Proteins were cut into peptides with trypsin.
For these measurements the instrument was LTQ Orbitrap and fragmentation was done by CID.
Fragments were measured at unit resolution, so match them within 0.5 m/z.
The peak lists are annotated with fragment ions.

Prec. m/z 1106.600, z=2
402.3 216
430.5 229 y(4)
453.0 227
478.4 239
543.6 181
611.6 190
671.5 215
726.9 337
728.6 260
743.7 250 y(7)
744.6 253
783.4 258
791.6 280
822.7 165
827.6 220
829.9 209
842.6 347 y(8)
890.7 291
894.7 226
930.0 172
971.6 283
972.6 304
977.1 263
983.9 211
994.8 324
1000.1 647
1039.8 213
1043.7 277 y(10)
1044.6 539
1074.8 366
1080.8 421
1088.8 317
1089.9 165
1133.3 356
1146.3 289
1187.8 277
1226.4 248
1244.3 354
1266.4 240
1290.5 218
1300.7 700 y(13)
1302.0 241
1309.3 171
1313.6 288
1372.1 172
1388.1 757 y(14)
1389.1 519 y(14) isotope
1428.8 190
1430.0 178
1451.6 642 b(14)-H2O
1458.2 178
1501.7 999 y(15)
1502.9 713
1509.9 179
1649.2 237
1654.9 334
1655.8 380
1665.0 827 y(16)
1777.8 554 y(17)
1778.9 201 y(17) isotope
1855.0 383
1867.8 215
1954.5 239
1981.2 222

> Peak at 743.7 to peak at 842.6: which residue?
Gap of 98.9 observed, consistent with residue mass 99.1 for valine (V).

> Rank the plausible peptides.
TIGYLYNSGEANSVSLLAVLK
Estimated probability: 0.99
Other contenders: -